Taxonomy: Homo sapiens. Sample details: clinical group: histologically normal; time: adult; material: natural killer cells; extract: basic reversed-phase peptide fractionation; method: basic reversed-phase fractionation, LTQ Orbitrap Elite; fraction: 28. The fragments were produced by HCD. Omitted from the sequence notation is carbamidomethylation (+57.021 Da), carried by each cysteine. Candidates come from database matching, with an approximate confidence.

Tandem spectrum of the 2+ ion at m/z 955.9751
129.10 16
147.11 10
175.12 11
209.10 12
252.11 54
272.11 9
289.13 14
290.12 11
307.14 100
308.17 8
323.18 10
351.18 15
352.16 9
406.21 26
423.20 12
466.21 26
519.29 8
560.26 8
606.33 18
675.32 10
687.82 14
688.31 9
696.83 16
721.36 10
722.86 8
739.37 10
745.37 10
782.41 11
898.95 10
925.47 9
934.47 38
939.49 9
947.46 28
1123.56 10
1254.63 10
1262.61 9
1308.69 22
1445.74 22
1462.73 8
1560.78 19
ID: (carb)-AHVDHGKSTLTDSLVCK (confidence 99%)
PTMs: carbamylation on the N-terminus | Error: +2.1 ppm | Cleavages seen: 12 of 16 | Protein: Elongation factor 2 (EEF2, P13639) | Taxon: Homo sapiens | Order not fixed by the main ion series: G6-K7, S8-T11
Peak labels:
y1: 147.11
y2: 307.14
y3: 406.21
y4: 519.29
y5: 606.33
y6: 721.36
y10: 1123.56
y12: 1308.69
y13: 1445.74
y14: 1560.78
y16^2+: 898.95
b2: 252.11
b3: 351.18
b4: 466.21
b13^2+: 696.83
y1-18: 129.10
y2-18: 289.13
y2-17: 290.12
b13-18^2+: 687.82
b13-17^2+: 688.31
a3: 323.18
precursor-17^2+: 947.46
int(HVD): 352.16